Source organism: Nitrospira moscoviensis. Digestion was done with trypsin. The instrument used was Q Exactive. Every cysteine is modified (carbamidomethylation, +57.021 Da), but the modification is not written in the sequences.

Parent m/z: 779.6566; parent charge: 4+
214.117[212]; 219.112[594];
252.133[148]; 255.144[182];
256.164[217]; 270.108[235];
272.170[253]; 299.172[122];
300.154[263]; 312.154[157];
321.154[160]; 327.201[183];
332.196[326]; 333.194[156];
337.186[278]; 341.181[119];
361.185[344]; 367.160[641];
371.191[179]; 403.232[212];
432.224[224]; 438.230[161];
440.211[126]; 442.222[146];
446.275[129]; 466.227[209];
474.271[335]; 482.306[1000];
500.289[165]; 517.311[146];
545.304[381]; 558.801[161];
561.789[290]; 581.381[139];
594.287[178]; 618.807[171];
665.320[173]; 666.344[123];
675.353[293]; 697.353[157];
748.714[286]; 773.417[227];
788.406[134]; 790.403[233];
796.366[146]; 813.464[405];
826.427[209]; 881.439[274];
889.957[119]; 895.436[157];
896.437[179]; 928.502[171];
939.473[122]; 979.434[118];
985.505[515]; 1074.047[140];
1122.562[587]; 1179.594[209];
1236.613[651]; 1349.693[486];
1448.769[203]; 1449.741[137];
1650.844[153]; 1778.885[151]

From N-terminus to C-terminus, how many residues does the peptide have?
It contains 31 residues.

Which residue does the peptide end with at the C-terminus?
That is arginine (R).

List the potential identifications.
1. AFIAAALDVPGPDVQAMVLGGHGDTMVPLPR (0.99)

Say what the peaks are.
272.170 y2 +PR; 482.306 y4 +PL; 581.381 y5 +V; 813.464 y7 +TM; 928.502 y8 +D; 985.505 y9 +G; 1122.562 y10 +H; 561.789 y10²⁺; 1179.594 y11 +G; 1236.613 y12 +G; 618.807 y12²⁺; 1349.693 y13 +L; 675.353 y13²⁺; 1448.769 y14 +V; 790.403 y15²⁺ +M; 1650.844 y16 +A; 1778.885 y17 +Q; 889.957 y17²⁺; 939.473 y18²⁺ +V; 697.353 y20³⁺ +PD; 1074.047 y21²⁺ +G; 748.714 y22³⁺ +P; 881.439 y26³⁺; 219.112 b2 +AF; 332.196 b3 +I; 403.232 b4 +A; 474.271 b5 +A; 545.304 b6 +A; 773.417 b8 +LD; 255.144 y2-NH3; 666.344 y13-H2O²⁺; 446.275 a5; 517.311 a6; 214.117 AAA internal; 252.133 PGP internal; 256.164 IAA internal; 270.108 GPD internal; 299.172 VQA internal; 300.154 ALD internal; 312.154 DVP internal; 327.201 IAAA internal; 367.160 PGPD internal; 371.191 AALD internal; 440.211 PDVQ internal; 466.227 PGPDV internal; 594.287 PGPDVQ internal

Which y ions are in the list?
y2, y4, y5, y7, y8, y9, y10, y11, y12, y13, y14, y15, y16, y17, y18, y20, y21, y22 and y26.

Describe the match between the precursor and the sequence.
The calculated m/z is 779.6571, so the error is -0.7 ppm.

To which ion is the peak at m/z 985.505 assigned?
m/z 985.505 represents y9, namely the last 9 residues (GDTMVPLPR), charge 1+.

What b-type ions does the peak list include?
b2, b3, b4, b5, b6 and b8.